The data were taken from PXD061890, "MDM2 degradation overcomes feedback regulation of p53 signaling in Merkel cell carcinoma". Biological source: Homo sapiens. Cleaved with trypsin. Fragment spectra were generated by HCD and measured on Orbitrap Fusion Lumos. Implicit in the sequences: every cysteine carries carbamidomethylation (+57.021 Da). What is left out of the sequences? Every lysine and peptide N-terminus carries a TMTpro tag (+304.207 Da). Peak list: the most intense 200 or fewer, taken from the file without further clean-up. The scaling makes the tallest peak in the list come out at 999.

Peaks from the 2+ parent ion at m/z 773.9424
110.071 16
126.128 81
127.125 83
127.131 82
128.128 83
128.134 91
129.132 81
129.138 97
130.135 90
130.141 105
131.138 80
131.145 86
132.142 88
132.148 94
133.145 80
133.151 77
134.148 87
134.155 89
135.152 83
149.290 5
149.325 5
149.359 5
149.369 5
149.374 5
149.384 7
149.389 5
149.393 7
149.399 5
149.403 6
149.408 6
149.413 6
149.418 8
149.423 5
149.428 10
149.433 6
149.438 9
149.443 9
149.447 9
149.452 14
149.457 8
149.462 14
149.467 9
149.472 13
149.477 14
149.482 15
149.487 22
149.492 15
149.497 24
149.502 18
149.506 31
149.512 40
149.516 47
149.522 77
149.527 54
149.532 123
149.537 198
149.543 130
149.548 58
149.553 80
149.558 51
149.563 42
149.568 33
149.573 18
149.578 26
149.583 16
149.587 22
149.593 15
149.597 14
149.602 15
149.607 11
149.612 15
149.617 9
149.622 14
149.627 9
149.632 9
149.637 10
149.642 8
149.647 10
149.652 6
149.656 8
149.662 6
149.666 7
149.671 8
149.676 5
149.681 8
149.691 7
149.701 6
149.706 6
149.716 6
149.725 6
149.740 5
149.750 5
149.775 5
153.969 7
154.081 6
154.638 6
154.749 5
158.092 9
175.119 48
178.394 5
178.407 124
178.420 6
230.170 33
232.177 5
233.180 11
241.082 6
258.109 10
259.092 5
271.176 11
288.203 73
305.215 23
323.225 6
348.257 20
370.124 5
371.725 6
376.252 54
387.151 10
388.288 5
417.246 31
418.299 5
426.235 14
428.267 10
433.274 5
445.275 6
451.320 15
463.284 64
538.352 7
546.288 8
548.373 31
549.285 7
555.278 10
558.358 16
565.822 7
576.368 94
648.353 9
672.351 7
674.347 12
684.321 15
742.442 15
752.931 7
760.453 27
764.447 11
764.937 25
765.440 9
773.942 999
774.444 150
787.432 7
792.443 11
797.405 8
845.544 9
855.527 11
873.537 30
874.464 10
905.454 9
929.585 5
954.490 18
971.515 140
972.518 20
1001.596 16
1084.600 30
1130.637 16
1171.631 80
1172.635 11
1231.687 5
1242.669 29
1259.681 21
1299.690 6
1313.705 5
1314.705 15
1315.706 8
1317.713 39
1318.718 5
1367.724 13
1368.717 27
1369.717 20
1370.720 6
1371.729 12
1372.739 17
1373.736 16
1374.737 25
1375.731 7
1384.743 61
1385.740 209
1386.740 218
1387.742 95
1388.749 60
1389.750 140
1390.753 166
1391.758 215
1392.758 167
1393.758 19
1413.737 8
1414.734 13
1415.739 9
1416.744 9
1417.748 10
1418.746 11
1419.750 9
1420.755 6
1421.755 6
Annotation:
* 126.128 = reporter
* 127.125 = reporter
* 127.131 = reporter
* 128.128 = reporter
* 128.134 = reporter
* 129.132 = reporter
* 129.138 = reporter
* 130.135 = reporter
* 130.141 = reporter
* 131.138 = reporter
* 131.145 = reporter
* 132.142 = reporter
* 132.148 = reporter
* 133.145 = reporter
* 133.151 = reporter
* 134.148 = reporter
* 134.155 = reporter
* 135.152 = reporter
* 158.092 = y1-17
* 175.119 = y1
* 271.176 = y2-17
* 288.203 = y2
* 305.215 = tag ion
* 348.257 = a1
* 376.252 = b1
* 387.151 = internal QEE
* 417.246 = y3
* 426.235 = internal PSIQ
* 445.275 = b2-18
* 463.284 = b2
* 546.288 = y4
* 548.373 = a3
* 555.278 = internal PSIQE
* 558.358 = b3-18
* 576.368 = b3
* 674.347 = y5
* 684.321 = internal PSIQEE
* 742.442 = b5-18
* 760.453 = b5
* 764.937 = p-18^2
* 765.440 = p-18^2 isotope
* 773.942 = p^2
* 774.444 = p^2 isotope
* 787.432 = y6
* 845.544 = a6
* 855.527 = b6-18
* 873.537 = b6
* 874.464 = y7
* 954.490 = y8-17
* 971.515 = y8
* 972.518 = y8 isotope
* 1001.596 = b7
* 1084.600 = y9
* 1130.637 = b8
* 1171.631 = y10
* 1172.635 = y10 isotope
* 1231.687 = a9
* 1259.681 = b9
Putative peptide: ASLPSIQEELR, 99%
Share of listed intensity explained: 51% | Bond coverage: 10 of 10 | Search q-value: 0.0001